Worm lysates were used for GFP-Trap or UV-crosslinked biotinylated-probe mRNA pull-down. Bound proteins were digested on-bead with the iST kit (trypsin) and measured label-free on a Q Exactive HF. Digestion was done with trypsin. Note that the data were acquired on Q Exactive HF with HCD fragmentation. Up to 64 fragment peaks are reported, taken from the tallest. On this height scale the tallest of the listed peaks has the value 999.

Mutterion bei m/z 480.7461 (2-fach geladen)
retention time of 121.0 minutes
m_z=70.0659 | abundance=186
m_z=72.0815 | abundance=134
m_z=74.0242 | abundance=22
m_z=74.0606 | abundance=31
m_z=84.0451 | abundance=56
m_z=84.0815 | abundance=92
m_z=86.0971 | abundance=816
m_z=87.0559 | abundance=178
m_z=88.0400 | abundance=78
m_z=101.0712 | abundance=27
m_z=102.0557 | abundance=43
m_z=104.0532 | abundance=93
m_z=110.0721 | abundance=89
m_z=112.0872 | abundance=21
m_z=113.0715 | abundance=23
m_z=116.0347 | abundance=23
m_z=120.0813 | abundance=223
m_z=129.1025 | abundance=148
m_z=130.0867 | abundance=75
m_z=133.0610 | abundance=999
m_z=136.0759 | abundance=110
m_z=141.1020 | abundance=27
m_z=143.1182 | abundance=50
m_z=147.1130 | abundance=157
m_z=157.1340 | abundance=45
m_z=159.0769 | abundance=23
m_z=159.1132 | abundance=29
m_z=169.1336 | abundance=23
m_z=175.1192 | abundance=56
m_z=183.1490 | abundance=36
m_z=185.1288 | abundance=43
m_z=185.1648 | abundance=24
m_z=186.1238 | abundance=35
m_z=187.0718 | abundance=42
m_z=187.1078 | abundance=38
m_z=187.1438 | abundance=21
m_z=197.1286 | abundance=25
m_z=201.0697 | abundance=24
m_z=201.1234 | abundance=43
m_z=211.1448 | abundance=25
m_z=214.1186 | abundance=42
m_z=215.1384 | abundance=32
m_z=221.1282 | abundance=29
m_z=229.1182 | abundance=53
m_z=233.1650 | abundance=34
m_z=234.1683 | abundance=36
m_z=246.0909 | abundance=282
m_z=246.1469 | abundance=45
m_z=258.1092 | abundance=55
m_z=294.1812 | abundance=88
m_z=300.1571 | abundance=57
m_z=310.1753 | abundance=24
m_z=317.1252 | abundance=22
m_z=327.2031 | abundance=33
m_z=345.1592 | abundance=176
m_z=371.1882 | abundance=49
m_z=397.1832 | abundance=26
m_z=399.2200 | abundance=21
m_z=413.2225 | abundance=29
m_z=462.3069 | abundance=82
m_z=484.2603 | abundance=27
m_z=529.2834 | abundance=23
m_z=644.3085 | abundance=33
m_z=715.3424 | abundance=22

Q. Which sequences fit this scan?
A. MNVLADALN (confidence 0.99)

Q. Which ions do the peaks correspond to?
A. y1 = 133.06, y2 = 246.15, b2 = 246.09, b3 = 345.16, b5 = 529.28, b6 = 644.31, b7 = 715.34, y1-NH3 = 116.03, y2-NH3 = 229.12, y3-NH3 = 300.16, int(LA-CO) = 157.13, int(AD-CO) = 159.08, int(LA) = 185.13, int(NV-CO) = 186.12, int(AD) = 187.07, int(NV) = 214.12, int(ADA) = 258.11, int(NVL) = 327.20, Imm-V = 72.08, Imm-L/I = 86.10, Imm-N = 87.06, Imm-D = 88.04, Imm-M = 104.05

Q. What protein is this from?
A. Ribosomal Protein, Small subunit (rps-15a, O17218, Caenorhabditis elegans), residues 4 to 12 (not unique: other genes encoding it, 1).

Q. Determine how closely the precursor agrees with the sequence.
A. Calc. m/z 480.7446, error +3.2 ppm.